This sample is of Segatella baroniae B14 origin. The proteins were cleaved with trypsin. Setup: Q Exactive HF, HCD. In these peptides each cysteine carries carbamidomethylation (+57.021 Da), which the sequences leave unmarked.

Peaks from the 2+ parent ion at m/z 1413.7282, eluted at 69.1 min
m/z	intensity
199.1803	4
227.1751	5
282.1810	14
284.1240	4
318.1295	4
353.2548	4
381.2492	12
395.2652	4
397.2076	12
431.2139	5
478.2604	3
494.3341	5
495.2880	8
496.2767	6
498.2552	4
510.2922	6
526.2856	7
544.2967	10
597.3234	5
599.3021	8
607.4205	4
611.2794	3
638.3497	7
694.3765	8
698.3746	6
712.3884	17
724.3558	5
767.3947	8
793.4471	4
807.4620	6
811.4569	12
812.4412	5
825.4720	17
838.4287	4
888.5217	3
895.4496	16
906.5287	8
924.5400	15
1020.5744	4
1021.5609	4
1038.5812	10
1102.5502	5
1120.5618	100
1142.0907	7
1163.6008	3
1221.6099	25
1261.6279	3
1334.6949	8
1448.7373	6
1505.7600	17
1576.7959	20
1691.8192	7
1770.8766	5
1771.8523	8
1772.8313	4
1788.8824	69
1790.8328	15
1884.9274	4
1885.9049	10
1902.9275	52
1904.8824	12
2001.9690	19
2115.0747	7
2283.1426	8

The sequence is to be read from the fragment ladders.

The precursor has m/z 1413.7282 and charge 2+, which gives a neutral mass of 2825.442 Da.

y series, reading in from the C-terminus, initial value water plus a proton (19.018):
y? 397.2076: +378.1898 = a gap, not read here
y? 510.2922: +113.0846 = L/I
y? 638.3497: +128.0575 = Q
y? 767.3947: +129.0450 = E
y? 838.4287: +71.0340 = A
y? 895.4496: +57.0209 = G
y? 1120.5618: +225.1122 = a gap consistent with P + Q
y? 1221.6099: +101.0481 = T
y? 1334.6949: +113.0850 = L/I
y? 1448.7373: +114.0424 = N
y? 1505.7600: +57.0227 = G
y? 1576.7959: +71.0359 = A
y? 1691.8192: +115.0233 = D
y? 1788.8824: +97.0632 = P
y? 1902.9275: +114.0451 = N
y? 2115.0747: +212.1472 = a gap consistent with L/I + V
Gap between the last y ion and the whole peptide (MH+): 711.37 = a gap, not read here

b ladder, read from the N-terminal end, beginning with a proton (1.007):
b2 227.1751: +226.1678 = a mass that would fit L/I + L/I
b? 544.2967: +317.1216 = a gap consistent with M + W
b? 712.3884: +168.0917 = a gap consistent with A + P
b? 825.4720: +113.0836 = L/I
b? 924.5400: +99.0680 = V
b? 1038.5812: +114.0412 = N

Combined: (226.1678 Da)(317.1216 Da)(168.0917 Da)LVNPDAGNLT(225.1122 Da)GAEQL(378.1898 Da). These steps give only the mass of each gap. Any L could be I.

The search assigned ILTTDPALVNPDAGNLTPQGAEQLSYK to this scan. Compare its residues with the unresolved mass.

226.1678 = IL (calculated 226.168)
317.1216 = TTD (calculated 317.122)
168.0917 = PA (calculated 168.090)
225.1122 = PQ (calculated 225.111)
378.1898 = SYK (calculated 378.190)
The peptide's calculated mass is 2825.445 Da.

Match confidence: 99%
What each peak is:
199.18  a2
227.18  b2
282.18  int(PAL)
284.12  int(DPA)
318.13  int(TTD)
381.25  int(PALV)
397.21  y3
431.21  int(LTTD)
510.29  y4
526.29  b5-H2O
544.30  b5
611.28  int(PQGAEQ)
638.35  y5
694.38  b7-H2O
712.39  b7
767.39  y6
807.46  b8-H2O
825.47  b8
838.43  y7
895.45  y8
906.53  b9-H2O
924.54  b9
1020.57  b10-H2O
1021.56  b10-NH3
1038.58  b10
1102.55  y10-H2O
1120.56  y10
1142.09  y22++
1221.61  y11
1334.69  y12
1448.74  y13
1505.76  y14
1576.80  y15
1691.82  y16
1770.88  y17-H2O
1771.85  y17-NH3
1788.88  y17
1885.90  y18-NH3
1902.93  y18
2115.07  y20
2283.14  y22